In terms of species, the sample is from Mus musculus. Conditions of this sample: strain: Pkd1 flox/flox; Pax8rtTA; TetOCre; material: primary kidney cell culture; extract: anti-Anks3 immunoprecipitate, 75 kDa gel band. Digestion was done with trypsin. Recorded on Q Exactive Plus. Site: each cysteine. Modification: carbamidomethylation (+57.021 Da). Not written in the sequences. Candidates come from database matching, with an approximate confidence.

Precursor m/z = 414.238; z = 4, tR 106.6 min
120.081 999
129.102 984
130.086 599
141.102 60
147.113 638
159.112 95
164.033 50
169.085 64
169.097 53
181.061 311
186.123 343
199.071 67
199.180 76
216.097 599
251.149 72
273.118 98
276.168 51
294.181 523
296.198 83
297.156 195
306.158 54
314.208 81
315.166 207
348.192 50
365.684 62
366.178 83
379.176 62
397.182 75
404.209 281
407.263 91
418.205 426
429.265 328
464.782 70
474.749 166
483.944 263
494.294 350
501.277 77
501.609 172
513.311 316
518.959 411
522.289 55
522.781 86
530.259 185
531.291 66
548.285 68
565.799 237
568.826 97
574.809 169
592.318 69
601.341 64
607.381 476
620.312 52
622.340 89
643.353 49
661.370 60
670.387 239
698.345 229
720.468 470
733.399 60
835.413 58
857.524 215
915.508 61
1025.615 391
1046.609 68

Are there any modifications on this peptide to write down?
Negative.

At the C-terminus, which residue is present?
The residue is lysine (K).

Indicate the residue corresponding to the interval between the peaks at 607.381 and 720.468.
They sit 113.087 apart, and that matches leucine or isoleucine (L/I) (residue mass 113.084).

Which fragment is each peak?
y1 +K = 147.113, y2 +F = 294.181, y3 +L = 407.263, y4 +S = 494.294, y5 +L = 607.381, y6 +L = 720.468, y7 +H = 857.524, y7++ = 429.265, y8++ +A = 464.782, y9 +P = 1025.615, y9++ = 513.311, y12++ +GKE = 670.387, y14+++ +SQ = 518.959, b3 +VSQ = 315.166, y1-H2O = 129.102, y1-NH3 = 130.086, y2-H2O = 276.168, y10-H2O++ = 568.826, b2-H2O = 169.097, b3-H2O = 297.156, b6-H2O++ = 306.158, a2 = 159.112, internal GK = 186.123, internal SQ = 216.097, internal HL = 251.149, internal SQG = 273.118, internal LLS-H2O = 296.198, internal LLS = 314.208, internal SLF = 348.192, immonium F = 120.081

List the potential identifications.
- VSQGKEPAHLLSLFK (0.99)

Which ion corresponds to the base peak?
Assignment for m/z 120.081: immonium F, i.e. the immonium ion of phenylalanine.